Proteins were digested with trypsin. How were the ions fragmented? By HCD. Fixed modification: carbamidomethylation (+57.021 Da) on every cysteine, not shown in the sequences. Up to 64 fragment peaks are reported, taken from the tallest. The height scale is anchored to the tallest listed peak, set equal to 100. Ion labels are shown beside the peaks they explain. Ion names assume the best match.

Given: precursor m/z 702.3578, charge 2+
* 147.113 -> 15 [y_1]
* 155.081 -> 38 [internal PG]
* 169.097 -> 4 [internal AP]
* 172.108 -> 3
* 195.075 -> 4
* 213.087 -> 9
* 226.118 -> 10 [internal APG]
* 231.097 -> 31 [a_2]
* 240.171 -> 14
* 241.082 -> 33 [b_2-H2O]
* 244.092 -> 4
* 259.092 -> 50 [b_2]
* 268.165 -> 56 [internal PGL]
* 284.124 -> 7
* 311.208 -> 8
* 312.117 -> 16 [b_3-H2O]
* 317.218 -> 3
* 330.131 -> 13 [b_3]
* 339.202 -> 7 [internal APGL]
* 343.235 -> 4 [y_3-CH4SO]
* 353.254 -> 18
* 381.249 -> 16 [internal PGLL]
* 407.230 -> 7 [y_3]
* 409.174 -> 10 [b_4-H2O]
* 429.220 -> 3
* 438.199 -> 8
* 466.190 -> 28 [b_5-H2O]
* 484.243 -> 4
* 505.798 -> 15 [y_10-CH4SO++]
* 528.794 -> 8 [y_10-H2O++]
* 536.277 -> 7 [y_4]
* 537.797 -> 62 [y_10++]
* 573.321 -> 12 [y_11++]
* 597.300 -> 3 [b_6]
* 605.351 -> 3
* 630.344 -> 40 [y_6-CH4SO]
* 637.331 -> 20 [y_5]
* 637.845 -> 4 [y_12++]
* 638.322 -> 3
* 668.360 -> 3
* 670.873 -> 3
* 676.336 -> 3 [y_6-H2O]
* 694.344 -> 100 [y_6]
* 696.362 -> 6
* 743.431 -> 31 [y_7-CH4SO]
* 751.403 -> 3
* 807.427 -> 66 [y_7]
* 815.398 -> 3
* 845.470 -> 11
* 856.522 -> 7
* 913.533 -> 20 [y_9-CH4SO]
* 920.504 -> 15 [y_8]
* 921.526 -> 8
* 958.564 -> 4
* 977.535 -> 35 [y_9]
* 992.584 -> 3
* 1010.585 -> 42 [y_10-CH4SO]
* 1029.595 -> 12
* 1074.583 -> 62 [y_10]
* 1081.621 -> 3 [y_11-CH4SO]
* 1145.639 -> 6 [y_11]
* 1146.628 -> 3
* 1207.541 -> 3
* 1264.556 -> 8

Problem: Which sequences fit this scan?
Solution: EEAPGLLGTEM[Oxidation]IK
ID confidence: almost certain, 99%
Apparently also in the isolation window: MPM[Oxidation]AITAENLAVK [z=2] - 317.22 [y_3] | 845.47 [y_8] | 958.56 [y_9] | 1029.60 [y_10]